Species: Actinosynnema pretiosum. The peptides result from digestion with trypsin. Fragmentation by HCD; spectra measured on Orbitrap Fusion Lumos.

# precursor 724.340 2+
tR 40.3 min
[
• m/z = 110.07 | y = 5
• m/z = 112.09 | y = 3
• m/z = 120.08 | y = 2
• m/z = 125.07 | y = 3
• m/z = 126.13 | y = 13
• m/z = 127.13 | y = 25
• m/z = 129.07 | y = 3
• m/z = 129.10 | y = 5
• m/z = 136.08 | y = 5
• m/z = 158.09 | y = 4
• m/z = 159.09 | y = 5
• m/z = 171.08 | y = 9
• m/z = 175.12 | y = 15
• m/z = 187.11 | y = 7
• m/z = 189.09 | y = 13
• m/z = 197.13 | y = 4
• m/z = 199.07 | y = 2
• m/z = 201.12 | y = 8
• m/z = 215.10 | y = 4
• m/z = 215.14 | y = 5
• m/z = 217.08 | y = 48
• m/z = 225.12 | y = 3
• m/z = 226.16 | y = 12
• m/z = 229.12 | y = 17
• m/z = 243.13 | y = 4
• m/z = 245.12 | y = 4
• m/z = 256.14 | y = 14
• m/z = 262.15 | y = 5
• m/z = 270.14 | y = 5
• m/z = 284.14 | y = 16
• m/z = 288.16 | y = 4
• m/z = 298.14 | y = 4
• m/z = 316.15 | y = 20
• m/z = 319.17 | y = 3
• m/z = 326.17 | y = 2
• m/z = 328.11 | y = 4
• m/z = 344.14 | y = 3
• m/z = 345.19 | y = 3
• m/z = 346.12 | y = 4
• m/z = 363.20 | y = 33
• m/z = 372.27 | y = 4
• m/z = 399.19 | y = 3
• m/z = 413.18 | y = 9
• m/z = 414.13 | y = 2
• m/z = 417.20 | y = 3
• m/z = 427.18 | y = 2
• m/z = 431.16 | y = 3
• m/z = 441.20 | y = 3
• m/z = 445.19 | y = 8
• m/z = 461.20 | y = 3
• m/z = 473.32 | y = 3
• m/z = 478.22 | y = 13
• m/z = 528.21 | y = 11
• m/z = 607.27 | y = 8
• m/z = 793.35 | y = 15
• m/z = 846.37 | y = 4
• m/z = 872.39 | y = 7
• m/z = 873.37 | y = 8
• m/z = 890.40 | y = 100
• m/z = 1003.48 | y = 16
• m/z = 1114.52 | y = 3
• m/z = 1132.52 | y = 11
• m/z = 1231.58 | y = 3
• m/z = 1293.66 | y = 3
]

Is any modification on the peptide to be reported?
No, none to report.

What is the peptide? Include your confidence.
TDVELPWEDTSR
Certainty: almost certain, 99%

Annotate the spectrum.
890.40 -> y7, 217.08 -> b2, 363.20 -> y3, 316.15 -> b3, 229.12 -> VE internal, 284.14 -> PW internal, 1003.48 -> y8, 793.35 -> y6, 175.12 -> y1, 256.14 -> PW-CO internal, 478.22 -> y4, 189.09 -> a2, 1132.52 -> y9, 528.21 -> PWED internal, 413.18 -> PWE internal, 607.27 -> y5, 445.19 -> b4, 201.12 -> VE-CO internal, 873.37 -> y7-NH3, 872.39 -> y7-H2O, 187.11 -> DV-CO internal, 215.14 -> EL-CO internal, 262.15 -> y2, 159.09 -> immonium W, 158.09 -> y1-NH3, 215.10 -> DV internal, 346.12 -> EDT internal, 245.12 -> y2-NH3, 243.13 -> EL internal, 298.14 -> b3-H2O, 288.16 -> a3, 328.11 -> EDT-H2O internal, 344.14 -> DVE internal, 1231.58 -> y10, 1114.52 -> y9-H2O, 225.12 -> EL-H2O internal, 417.20 -> a4, 461.20 -> y4-NH3, 431.16 -> WED internal, 345.19 -> y3-H2O, 112.09 -> immonium R-NH3, 427.18 -> b4-H2O, 199.07 -> b2-H2O

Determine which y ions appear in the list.
y1, y2, y3, y4, y5, y6, y7, y8, y9 and y10.

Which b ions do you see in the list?
b2, b3 and b4.

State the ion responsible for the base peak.
Peak m/z 890.40 -> y7: the last 7 residues (PWEDTSR), charge 1+.

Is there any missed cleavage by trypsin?
Count: 0.